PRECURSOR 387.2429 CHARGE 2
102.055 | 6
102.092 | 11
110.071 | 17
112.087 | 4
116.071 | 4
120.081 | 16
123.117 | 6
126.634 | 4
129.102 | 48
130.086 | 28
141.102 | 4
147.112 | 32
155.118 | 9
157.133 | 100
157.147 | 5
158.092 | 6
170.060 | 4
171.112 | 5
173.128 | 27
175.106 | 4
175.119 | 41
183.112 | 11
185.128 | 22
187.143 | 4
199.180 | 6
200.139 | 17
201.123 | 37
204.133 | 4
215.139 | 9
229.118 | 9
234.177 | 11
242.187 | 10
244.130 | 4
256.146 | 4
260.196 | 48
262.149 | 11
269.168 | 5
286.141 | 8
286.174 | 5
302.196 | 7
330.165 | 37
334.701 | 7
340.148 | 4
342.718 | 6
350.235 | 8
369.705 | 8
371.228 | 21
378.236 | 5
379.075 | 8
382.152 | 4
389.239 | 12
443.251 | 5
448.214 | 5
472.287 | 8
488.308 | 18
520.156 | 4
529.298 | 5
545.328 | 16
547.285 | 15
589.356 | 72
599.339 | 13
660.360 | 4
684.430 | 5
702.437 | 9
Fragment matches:
a2 157.133
y5 589.356
y1-H2O 129.102
y2 260.196
int(TVE) 330.165
int(TV) 201.123
y1 147.112
y1-NH3 130.086
int(TV-CO) 173.128
b2 185.128
y3-H2O 371.228
y4 488.308
y3 389.239
int(TV-H2O) 183.112
y2-H2O 242.187
y6 702.437
int(VE) 229.118
int(LT) 215.139
E immonium 102.055
y6-H2O^2 342.718
parent-H2O^2 378.236
y6-H2O 684.430
int(LTVE) 443.251
b3 286.174
int(LT-CO) 187.143
Ranking: {"ALTVEIK": "50%", "AITVEIK": "50%"}
I/L variants: identical fragment masses.
Precursor neutral mass: 772.471 Da

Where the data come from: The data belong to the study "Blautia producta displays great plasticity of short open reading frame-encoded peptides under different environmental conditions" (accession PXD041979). The sample originates from Blautia producta ATCC 27340 = DSM 2950. Experimental condition: strain: DSM 2950; genome: CP039126; material: cells; time: exponential phase; medium: YCFA; extract: low-molecular-weight fraction, basic depletion (ACN/TEAB). The proteins were cleaved with trypsin. For these spectra the fragmentation method was HCD.